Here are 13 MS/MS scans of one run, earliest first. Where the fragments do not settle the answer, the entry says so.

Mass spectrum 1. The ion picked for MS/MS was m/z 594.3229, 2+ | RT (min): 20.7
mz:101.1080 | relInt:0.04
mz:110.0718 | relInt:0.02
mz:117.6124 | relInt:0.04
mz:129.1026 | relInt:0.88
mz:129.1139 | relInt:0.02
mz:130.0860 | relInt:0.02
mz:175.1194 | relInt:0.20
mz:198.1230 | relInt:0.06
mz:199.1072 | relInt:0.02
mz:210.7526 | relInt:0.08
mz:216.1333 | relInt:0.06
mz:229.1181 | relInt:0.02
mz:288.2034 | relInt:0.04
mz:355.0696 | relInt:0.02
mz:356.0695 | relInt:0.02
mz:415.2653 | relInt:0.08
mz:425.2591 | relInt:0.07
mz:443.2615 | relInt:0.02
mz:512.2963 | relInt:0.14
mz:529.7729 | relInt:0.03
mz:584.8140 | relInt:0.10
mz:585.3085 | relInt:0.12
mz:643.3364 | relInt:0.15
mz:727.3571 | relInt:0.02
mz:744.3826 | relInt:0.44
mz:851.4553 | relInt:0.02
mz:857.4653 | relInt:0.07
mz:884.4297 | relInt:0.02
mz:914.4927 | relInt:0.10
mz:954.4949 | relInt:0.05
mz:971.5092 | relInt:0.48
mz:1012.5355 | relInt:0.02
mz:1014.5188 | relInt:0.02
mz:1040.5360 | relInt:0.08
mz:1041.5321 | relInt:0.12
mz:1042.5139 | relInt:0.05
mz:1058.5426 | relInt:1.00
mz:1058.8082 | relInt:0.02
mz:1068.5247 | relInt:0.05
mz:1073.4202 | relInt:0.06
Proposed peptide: KSGGITMSHLR selected as M+1, near certain
Interpreted peaks: 101.1080 a1 | 110.0718 imm(H) | 129.1139 imm(R) | 175.1194 y1 | 198.1230 b2-H2O | 199.1072 b2-NH3 | 216.1333 b2 | 288.2034 y2 | 415.2653 a5 | 425.2591 y3 | 443.2615 b5 | 512.2963 y4 | 529.7729 y10 2+ | 584.8140 prec-H2O 2+ | 585.3085 prec-NH3 2+ | 643.3364 y5 | 727.3571 y6-NH3 | 744.3826 y6 | 857.4653 y7 | 914.4927 y8 | 954.4949 y9-NH3 | 971.5092 y9 | 1012.5355 b10 | 1040.5360 y10-H2O | 1041.5321 y10-H2O 13C | 1058.5426 y10

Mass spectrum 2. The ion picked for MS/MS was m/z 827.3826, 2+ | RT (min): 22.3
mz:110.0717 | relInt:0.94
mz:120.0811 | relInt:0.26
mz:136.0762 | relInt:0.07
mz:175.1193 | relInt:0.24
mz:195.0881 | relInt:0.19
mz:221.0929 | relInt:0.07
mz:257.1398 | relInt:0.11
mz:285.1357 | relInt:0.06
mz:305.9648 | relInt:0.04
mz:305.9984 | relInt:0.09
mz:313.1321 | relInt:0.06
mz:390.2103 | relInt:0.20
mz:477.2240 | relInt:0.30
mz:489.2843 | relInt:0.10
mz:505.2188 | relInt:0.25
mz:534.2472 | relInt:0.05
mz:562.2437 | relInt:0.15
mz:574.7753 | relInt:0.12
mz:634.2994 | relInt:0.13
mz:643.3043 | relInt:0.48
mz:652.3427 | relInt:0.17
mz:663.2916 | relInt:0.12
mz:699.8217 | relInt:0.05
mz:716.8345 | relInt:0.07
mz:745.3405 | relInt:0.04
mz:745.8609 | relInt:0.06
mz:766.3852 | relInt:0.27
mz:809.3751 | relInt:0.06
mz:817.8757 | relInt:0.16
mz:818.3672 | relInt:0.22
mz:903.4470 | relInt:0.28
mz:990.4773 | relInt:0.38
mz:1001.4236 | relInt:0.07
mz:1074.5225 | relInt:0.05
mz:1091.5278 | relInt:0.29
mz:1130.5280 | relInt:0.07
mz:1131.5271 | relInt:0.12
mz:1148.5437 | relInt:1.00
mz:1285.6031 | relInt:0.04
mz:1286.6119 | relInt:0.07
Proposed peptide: YGFHGTSHNYVSQR selected as M+1, near certain
Interpreted peaks: 110.0717 imm(H) | 120.0811 imm(F) | 136.0762 imm(Y) | 175.1193 y1 | 195.0881 HG internal | 221.0929 b2 | 257.1398 FH-CO internal | 285.1357 FH internal | 390.2103 y3 | 477.2240 a4 | 489.2843 y4 | 505.2188 b4 | 534.2472 a5 | 562.2437 b5 | 574.7753 y10 2+ | 634.2994 y11-H2O 2+ | 643.3043 y11 2+ | 652.3427 y5 | 663.2916 b6 | 716.8345 y12 2+ | 745.3405 y13 2+ | 766.3852 y6 | 817.8757 prec-H2O 2+ | 818.3672 prec-NH3 2+ | 903.4470 y7 | 990.4773 y8 | 1001.4236 b9 | 1091.5278 y9 | 1130.5280 y10-H2O | 1131.5271 y10-NH3 | 1148.5437 y10 | 1285.6031 y11 | 1286.6119 y11 13C

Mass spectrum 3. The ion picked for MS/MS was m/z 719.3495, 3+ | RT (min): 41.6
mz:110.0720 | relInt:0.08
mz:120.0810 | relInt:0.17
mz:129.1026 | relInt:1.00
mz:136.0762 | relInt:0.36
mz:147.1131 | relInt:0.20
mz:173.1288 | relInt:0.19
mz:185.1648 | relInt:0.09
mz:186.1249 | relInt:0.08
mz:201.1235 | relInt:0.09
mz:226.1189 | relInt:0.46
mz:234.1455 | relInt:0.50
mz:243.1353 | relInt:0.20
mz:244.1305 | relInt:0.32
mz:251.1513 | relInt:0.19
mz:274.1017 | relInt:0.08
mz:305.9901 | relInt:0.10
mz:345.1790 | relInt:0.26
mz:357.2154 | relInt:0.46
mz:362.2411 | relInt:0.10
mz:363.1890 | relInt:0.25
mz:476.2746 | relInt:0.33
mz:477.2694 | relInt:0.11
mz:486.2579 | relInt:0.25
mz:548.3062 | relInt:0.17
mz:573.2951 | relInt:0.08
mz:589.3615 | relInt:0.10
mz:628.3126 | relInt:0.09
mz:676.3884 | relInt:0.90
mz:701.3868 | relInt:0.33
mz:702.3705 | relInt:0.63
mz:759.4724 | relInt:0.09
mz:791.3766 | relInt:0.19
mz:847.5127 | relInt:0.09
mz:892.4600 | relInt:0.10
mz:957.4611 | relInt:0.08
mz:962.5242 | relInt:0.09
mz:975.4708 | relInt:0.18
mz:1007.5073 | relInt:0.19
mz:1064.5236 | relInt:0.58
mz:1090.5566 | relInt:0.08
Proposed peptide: GKGVDSFDEEEDSTEIIRK selected as M+2, toss-up
Interpreted peaks: 120.0810 imm(F) | 129.1026 y1-H2O | 147.1131 y1 | 186.1249 b2 | 226.1189 b3-NH3 | 759.4724 y6 | 1090.5566 y9

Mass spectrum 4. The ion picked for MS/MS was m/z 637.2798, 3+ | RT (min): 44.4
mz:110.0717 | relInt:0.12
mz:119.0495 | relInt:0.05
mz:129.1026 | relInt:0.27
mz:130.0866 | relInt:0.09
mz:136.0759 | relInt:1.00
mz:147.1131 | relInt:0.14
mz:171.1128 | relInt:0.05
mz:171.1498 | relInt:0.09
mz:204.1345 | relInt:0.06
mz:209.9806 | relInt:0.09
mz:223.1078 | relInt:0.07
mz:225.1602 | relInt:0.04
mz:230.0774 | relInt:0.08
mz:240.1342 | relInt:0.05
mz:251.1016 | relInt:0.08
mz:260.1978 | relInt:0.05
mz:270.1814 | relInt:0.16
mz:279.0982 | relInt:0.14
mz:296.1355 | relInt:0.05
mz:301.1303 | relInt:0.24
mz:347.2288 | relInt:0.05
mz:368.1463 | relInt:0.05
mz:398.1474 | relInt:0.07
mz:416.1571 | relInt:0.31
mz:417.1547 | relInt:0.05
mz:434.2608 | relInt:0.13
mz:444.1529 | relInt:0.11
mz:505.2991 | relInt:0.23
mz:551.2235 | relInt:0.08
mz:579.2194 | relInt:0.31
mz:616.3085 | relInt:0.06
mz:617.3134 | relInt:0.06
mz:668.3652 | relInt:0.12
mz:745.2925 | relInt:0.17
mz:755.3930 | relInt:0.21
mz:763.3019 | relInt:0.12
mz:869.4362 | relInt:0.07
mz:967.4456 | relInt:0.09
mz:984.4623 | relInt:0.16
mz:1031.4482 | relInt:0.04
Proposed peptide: YHDYPSYN[+0.9840]NSYASSLK, likely / YHDYPSYNN[+0.9840]SYASSLK, long shot
Interpreted peaks under the best match: 110.0717 imm(H) | 129.1026 y1-H2O | 130.0866 y1-NH3 | 136.0759 imm(Y) | 147.1131 y1 | 223.1078 SY-CO internal | 230.0774 N[+0.9840]N internal | 251.1016 SY internal | 260.1978 y2 | 279.0982 DY internal | 301.1303 b2 | 347.2288 y3 | 398.1474 b3-H2O | 416.1571 b3 | 434.2608 y4 | 505.2991 y5 | 551.2235 a4 | 579.2194 b4 | 668.3652 y6 | 745.2925 b6-H2O | 755.3930 y7 | 763.3019 b6 | 869.4362 y8 | 967.4456 y9-NH3 | 984.4623 y9

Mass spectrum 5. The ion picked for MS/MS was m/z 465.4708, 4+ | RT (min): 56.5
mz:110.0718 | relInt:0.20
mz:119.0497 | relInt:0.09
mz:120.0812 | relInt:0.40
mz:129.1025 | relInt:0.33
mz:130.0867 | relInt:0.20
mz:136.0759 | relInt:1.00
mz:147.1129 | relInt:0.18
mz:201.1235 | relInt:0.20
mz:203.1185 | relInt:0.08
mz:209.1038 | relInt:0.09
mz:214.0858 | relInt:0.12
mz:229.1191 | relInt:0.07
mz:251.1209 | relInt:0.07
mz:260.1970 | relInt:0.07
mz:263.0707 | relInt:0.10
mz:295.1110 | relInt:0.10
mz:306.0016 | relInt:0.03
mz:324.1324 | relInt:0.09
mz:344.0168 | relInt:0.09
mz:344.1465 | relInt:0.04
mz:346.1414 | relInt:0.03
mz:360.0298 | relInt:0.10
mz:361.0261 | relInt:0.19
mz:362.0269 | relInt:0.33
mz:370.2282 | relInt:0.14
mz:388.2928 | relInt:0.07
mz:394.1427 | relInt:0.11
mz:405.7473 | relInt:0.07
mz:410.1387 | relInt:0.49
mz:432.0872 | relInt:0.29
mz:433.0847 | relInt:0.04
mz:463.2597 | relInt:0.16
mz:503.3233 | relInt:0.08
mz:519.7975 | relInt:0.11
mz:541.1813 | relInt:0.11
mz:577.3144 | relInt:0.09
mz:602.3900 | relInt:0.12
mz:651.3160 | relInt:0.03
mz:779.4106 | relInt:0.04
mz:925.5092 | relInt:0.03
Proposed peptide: FM[+15.9949]DMYDLDAHVDKIK selected as M+2, very likely / FMDM[+15.9949]YDLDAHVDKIK selected as M+2, long shot
The fragments leave the site open.
Interpreted peaks under the best match: 110.0718 imm(H) | 120.0812 imm(F) | 129.1025 y1-H2O | 130.0867 y1-NH3 | 136.0759 imm(Y) | 147.1129 y1 | 201.1235 DL-CO internal | 209.1038 AH internal | 229.1191 DL internal | 260.1970 y2 | 263.0707 M[+15.9949]D internal | 295.1110 b2 | 324.1324 DAH internal | 344.1465 DLD internal | 346.1414 b3-CH4SO | 370.2282 y6 2+ | 388.2928 y3 | 405.7473 y7 2+ | 410.1387 b3 | 463.2597 y8 2+ | 503.3233 y4 | 519.7975 y9 2+ | 541.1813 b4 | 577.3144 y10 2+ | 602.3900 y5 | 925.5092 y8

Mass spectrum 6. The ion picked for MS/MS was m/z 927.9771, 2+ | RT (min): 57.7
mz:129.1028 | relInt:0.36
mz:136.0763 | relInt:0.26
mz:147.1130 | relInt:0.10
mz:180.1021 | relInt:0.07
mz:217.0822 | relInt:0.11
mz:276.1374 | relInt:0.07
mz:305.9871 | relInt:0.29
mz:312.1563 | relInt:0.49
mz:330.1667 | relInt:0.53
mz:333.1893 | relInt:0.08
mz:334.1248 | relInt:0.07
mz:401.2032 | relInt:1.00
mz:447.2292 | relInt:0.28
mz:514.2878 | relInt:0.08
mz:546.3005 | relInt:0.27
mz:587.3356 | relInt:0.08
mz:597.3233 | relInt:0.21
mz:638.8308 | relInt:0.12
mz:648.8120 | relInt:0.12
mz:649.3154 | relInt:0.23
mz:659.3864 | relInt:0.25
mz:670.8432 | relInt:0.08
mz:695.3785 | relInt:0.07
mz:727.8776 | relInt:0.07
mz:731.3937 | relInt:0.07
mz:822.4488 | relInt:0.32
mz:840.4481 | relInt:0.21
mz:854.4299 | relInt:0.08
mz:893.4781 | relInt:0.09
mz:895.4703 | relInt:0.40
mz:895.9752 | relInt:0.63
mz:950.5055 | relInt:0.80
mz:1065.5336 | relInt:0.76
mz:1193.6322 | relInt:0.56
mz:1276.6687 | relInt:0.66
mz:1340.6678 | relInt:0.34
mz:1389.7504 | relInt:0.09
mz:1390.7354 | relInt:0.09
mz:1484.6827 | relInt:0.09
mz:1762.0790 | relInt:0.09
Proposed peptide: DTLAIM[+15.9949]KDGAYIVNTGR selected as M+1, near certain
Interpreted peaks: 136.0763 imm(Y) | 217.0822 b2 | 276.1374 M[+15.9949]K internal | 312.1563 b3-H2O | 330.1667 b3 | 333.1893 y3 | 401.2032 b4 | 447.2292 y4 | 514.2878 b5 | 546.3005 y5 | 597.3233 y11 2+ | 659.3864 y6 | 670.8432 y12 2+ | 822.4488 y7 | 840.4481 b8-CH4SO | 893.4781 y8 | 950.5055 y9 | 1065.5336 y10 | 1193.6322 y11 | 1276.6687 y12-CH4SO | 1340.6678 y12 | 1389.7504 y13-CH4SO

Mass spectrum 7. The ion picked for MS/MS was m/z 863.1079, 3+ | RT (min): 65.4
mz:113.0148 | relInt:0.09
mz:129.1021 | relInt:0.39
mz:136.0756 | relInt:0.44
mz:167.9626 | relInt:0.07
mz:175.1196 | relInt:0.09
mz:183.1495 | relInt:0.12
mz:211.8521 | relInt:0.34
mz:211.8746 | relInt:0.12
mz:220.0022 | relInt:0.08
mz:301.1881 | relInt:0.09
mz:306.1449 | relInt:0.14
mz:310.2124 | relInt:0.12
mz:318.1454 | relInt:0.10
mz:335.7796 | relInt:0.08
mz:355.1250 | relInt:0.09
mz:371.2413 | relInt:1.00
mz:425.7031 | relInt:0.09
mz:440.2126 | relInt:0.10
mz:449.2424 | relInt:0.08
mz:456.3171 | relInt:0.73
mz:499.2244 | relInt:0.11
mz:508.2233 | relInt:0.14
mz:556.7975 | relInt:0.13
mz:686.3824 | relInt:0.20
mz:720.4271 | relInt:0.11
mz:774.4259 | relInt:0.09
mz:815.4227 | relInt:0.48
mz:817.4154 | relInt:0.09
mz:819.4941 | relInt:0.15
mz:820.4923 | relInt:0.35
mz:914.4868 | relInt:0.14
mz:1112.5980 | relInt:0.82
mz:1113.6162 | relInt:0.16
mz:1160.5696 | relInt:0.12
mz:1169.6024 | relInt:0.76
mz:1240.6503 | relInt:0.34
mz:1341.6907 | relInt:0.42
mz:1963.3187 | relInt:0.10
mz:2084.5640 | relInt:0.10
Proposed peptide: EQDLKGQSM[+15.9949]IVTAGPTVESIDPVR selected as M+1, very likely
Interpreted peaks: 175.1196 y1 | 355.1250 b3-H2O | 371.2413 y3 | 449.2424 y8-NH3 2+ | 508.2233 b9-H2O 2+ | 556.7975 y10 2+ | 686.3824 y6 | 815.4227 y7 | 914.4868 y8 | 1112.5980 y10 | 1169.6024 y11 | 1240.6503 y12 | 1341.6907 y13

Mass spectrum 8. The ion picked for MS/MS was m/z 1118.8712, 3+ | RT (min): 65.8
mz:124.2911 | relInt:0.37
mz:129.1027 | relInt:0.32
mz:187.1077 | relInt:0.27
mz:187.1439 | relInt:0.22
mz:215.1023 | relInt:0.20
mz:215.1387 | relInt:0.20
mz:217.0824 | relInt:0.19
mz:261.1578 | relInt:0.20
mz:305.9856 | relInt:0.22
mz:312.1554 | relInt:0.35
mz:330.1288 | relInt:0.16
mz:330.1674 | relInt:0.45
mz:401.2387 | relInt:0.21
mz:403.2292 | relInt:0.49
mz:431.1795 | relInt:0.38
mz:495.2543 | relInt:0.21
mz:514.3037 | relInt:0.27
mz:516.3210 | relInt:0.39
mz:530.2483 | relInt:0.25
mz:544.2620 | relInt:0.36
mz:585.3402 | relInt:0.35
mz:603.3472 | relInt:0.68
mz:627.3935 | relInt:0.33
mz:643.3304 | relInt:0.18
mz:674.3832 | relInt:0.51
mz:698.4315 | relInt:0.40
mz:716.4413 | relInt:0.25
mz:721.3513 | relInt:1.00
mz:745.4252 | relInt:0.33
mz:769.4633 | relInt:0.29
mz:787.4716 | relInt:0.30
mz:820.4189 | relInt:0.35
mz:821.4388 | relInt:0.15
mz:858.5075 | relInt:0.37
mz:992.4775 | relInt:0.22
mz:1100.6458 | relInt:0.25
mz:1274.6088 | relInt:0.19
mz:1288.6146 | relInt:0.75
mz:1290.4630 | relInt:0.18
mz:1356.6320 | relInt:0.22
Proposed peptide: ITDVDVYSVEM[+15.9949]QNPDITKPAGAGDVPEANYK selected as M+2, very likely
Interpreted peaks: 129.1027 y1-H2O | 187.1439 a2 | 215.1387 b2 | 312.1554 b3-H2O | 330.1288 DVD internal | 330.1674 b3 | 431.1795 TDVD internal | 495.2543 y4 | 544.2620 b5 | 643.3304 b6 | 721.3513 y6 | 820.4189 y7 | 992.4775 b9 | 1288.6146 y13 | 1356.6320 b26-NH3 2+

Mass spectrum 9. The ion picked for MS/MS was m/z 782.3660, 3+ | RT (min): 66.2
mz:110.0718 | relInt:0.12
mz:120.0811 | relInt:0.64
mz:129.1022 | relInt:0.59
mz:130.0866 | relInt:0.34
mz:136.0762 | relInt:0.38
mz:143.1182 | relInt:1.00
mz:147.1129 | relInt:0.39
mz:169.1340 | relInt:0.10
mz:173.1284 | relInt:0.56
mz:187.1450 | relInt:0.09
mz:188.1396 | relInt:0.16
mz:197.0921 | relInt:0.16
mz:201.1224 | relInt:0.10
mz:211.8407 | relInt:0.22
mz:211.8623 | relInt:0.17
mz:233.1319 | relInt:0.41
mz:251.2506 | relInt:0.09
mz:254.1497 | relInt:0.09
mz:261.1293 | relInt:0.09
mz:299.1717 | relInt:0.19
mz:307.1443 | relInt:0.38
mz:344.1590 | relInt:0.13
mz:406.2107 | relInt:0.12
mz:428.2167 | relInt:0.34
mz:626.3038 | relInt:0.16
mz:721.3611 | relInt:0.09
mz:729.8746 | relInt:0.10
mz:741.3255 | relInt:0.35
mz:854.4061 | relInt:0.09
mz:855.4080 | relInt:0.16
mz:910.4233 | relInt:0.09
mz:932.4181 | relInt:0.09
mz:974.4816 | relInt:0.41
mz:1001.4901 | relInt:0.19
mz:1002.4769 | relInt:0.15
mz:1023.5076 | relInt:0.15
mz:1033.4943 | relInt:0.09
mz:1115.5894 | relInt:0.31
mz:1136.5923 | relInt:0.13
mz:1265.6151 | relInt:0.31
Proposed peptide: SIDEENKDPNSIFLDGYVC[+57.0215]K selected as M+2, very likely
Interpreted peaks: 120.0811 imm(F) | 129.1022 y1-H2O | 130.0866 y1-NH3 | 136.0762 imm(Y) | 147.1129 y1 | 173.1284 a2 | 201.1224 b2 | 307.1443 y2 | 406.2107 y3 | 626.3038 y5 | 741.3255 y6 | 854.4061 y7 | 855.4080 y7 13C | 1001.4901 y8

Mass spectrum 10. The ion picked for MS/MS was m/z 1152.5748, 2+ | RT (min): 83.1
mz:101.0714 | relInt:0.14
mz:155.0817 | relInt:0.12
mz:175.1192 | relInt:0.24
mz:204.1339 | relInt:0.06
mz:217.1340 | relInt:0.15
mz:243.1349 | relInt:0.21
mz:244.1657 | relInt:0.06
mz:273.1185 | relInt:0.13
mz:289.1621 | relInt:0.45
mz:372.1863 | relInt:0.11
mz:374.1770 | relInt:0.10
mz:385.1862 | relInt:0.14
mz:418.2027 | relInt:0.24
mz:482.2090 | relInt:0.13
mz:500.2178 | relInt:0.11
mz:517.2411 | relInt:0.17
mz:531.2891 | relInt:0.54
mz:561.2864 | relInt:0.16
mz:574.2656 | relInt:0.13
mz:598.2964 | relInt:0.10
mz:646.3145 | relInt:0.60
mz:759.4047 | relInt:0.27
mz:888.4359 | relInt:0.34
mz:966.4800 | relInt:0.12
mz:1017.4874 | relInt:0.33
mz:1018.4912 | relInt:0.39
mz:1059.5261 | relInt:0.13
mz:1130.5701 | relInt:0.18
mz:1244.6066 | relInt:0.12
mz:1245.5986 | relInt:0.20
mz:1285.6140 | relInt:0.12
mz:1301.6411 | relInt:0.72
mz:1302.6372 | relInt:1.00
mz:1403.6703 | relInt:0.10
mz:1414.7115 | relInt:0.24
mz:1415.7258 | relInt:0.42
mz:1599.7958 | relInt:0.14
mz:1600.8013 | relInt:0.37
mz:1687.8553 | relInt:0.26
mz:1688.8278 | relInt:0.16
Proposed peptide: VSQGPFSGQIGNIEEIDLENR selected as M+2, very likely
Interpreted peaks: 101.0714 imm(Q) | 155.0817 GP internal | 175.1192 y1 | 243.1349 IE internal | 273.1185 SQG internal | 289.1621 y2 | 372.1863 b4 | 418.2027 y3 | 517.2411 PFSGQ internal | 531.2891 y4 | 598.2964 b6-H2O | 646.3145 y5 | 759.4047 y6 | 888.4359 b9 | 1017.4874 y8 | 1018.4912 y8 13C | 1130.5701 y9 | 1244.6066 y10 | 1301.6411 y11 | 1302.6372 y11 13C | 1414.7115 b14 | 1415.7258 b14 13C | 1599.7958 y14 | 1600.8013 y14 13C

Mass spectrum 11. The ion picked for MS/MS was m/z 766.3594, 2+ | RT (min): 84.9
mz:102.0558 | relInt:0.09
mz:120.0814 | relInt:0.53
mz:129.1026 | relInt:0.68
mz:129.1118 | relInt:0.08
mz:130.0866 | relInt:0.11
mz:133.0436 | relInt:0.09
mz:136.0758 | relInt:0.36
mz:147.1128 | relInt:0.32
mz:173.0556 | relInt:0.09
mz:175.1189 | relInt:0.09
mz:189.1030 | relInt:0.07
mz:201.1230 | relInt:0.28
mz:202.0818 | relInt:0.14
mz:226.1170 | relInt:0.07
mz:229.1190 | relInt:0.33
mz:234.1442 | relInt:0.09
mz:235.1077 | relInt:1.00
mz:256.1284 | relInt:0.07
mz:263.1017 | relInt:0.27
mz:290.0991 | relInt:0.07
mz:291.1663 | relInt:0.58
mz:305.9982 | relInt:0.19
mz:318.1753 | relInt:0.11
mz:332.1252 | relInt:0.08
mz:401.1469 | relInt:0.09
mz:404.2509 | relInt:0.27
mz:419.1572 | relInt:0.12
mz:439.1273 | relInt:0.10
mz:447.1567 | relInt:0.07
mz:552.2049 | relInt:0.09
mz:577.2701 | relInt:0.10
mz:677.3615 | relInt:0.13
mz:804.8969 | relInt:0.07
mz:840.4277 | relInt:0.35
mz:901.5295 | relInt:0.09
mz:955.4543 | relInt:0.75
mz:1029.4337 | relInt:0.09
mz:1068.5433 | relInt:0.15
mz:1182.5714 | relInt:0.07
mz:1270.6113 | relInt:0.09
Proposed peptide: N[+0.9840]FSNLDYC[+57.0215]LIGSK, very likely
Interpreted peaks: 120.0814 imm(F) | 129.1026 y1-H2O | 130.0866 y1-NH3 | 133.0436 imm(C(cam)) | 136.0758 imm(Y) | 147.1128 y1 | 201.1230 LD-CO internal | 202.0818 SN internal | 229.1190 LD internal | 234.1442 y2 | 235.1077 a2 | 263.1017 b2 | 291.1663 y3 | 332.1252 b3-H2O | 404.2509 y4 | 439.1273 DYC[+57.0215] internal | 447.1567 b4-NH3 | 577.2701 b5 | 677.3615 y6 | 840.4277 y7 | 955.4543 y8 | 1068.5433 y9 | 1182.5714 y10

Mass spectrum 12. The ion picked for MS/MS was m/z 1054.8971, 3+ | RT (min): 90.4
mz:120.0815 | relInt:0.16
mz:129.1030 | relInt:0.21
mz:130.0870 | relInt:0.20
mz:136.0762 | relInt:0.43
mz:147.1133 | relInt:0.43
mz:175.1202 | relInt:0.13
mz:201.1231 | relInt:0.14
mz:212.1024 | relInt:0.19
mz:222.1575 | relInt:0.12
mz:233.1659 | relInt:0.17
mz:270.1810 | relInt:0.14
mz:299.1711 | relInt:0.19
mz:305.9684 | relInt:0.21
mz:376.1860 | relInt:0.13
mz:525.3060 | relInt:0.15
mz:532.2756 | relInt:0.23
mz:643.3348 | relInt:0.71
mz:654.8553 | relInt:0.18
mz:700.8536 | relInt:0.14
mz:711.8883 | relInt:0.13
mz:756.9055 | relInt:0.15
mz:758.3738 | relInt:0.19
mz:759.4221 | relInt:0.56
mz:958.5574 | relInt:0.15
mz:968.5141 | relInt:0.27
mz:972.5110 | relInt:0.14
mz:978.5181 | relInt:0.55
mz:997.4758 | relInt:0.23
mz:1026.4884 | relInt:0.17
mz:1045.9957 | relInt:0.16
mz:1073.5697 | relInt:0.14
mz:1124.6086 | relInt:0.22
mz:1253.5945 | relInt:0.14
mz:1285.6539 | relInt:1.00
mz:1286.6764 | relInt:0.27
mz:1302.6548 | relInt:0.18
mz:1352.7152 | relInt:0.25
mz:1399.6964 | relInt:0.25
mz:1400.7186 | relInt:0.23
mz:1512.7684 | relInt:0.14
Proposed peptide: LDPNTGTLIRDGVPSIINPDDKAGLEEAIK selected as M+1, very likely
Interpreted peaks: 129.1030 y1-H2O | 130.0870 y1-NH3 | 147.1133 y1 | 201.1231 a2 | 212.1024 PN internal | 525.3060 PSIIN internal | 643.3348 y12 2+ | 756.9055 y14 2+ | 759.4221 y7 | 958.5574 y9 | 978.5181 b19-H2O 2+ | 1073.5697 y10 | 1285.6539 y12 | 1352.7152 b13 | 1399.6964 y13 | 1512.7684 y14

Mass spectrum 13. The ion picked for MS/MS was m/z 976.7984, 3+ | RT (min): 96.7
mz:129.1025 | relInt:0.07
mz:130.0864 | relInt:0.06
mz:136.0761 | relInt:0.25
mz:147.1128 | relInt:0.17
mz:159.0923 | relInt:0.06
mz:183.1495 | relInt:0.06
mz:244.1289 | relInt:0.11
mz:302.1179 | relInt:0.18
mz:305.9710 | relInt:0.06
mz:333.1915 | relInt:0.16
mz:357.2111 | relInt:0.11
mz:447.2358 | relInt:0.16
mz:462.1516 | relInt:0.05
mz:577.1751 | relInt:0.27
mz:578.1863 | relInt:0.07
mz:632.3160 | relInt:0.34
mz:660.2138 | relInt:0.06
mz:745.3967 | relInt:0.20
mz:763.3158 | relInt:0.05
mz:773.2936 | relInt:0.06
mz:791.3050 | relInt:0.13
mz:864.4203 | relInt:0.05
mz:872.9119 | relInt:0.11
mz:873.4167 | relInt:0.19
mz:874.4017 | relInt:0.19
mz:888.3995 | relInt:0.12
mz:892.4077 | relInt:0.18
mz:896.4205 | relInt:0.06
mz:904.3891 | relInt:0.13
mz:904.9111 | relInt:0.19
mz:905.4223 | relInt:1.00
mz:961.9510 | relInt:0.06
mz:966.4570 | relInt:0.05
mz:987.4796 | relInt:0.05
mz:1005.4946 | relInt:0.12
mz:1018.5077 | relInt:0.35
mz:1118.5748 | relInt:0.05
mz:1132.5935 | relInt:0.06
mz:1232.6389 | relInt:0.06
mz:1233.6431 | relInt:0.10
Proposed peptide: GAYDELSGVIIPGM[+15.9949]C[+57.0215]DTLIC[+57.0215]LGQNWK selected as M+2, very likely
Interpreted peaks: 129.1025 y1-H2O | 130.0864 y1-NH3 | 136.0761 imm(Y) | 147.1128 y1 | 159.0923 imm(W) | 244.1289 SGV internal | 302.1179 PGM[+15.9949] internal | 333.1915 y2 | 357.2111 LSGV internal | 447.2358 y3 | 462.1516 PGM[+15.9949]C[+57.0215] internal | 577.1751 PGM[+15.9949]C[+57.0215]D internal | 632.3160 y5 | 745.3967 y6 | 872.9119 y15-CH4SO 2+ | 873.4167 y15-CH4SO 2+ 13C | 874.4017 b9-H2O | 888.3995 y7-NH3 | 892.4077 b9 | 904.9111 y15 2+ | 905.4223 y7 | 987.4796 b10-H2O | 1005.4946 b10 | 1018.5077 y8 | 1118.5748 b11 | 1232.6389 y10 | 1233.6431 y10 13C

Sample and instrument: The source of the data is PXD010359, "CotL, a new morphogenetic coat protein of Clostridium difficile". The sample derives from Clostridioides difficile 630. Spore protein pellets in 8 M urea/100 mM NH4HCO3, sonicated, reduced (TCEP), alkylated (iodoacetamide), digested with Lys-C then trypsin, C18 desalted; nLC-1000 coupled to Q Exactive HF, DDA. Sample conditions: strain: 630; material: spores; extract: total spore proteins, urea 8 M. Digestion enzyme: trypsin. Fragmentation: HCD; instrument: Q Exactive HF.